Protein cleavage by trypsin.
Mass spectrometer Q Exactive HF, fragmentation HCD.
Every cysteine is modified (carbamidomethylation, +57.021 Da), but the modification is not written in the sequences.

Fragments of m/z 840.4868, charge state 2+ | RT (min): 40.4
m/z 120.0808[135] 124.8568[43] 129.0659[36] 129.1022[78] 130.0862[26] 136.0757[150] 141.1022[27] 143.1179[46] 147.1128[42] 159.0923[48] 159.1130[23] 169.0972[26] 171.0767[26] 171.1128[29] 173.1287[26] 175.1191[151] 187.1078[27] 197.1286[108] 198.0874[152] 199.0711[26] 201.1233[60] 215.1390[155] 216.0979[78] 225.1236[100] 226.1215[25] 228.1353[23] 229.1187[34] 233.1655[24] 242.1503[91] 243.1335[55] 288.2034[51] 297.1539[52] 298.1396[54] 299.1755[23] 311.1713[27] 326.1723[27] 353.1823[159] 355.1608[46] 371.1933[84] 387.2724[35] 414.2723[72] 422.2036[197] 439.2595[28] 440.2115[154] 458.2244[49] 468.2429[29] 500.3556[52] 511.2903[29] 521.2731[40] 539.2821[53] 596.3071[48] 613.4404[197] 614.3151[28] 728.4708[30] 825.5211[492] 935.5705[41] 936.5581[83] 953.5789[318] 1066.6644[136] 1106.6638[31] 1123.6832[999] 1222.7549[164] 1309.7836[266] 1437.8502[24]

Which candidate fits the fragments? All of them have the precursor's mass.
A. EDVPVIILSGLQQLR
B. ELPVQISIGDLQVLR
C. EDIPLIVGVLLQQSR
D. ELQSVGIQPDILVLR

ELQSVGIQPDILVLR, listed as D.

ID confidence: very high
Peak labels: 143.1179 [internal GI-CO] | 159.1130 [internal SV-CO] | 169.0972 [internal SV-H2O] | 171.1128 [internal GI] | 175.1191 [y1] | 187.1078 [internal SV] | 198.0874 [internal QS-H2O] | 201.1233 [internal DI-CO] | 215.1390 [a2] | 216.0979 [internal QS] | 225.1236 [b2-H2O] | 229.1187 [internal DI] | 242.1503 [internal LQ] | 243.1335 [b2] | 288.2034 [y2] | 326.1723 [internal PDI] | 353.1823 [b3-H2O] | 371.1933 [b3] | 387.2724 [y3] | 440.2115 [b4-H2O] | 458.2244 [b4] | 500.3556 [y4] | 539.2821 [b5-H2O] | 596.3071 [b6-H2O] | 613.4404 [y5] | 614.3151 [b6] | 728.4708 [y6] | 825.5211 [y7] | 935.5705 [y8-H2O] | 936.5581 [y8-NH3] | 953.5789 [y8] | 1066.6644 [y9] | 1106.6638 [y10-NH3] | 1123.6832 [y10] | 1222.7549 [y11] | 1309.7836 [y12] | 1437.8502 [y13]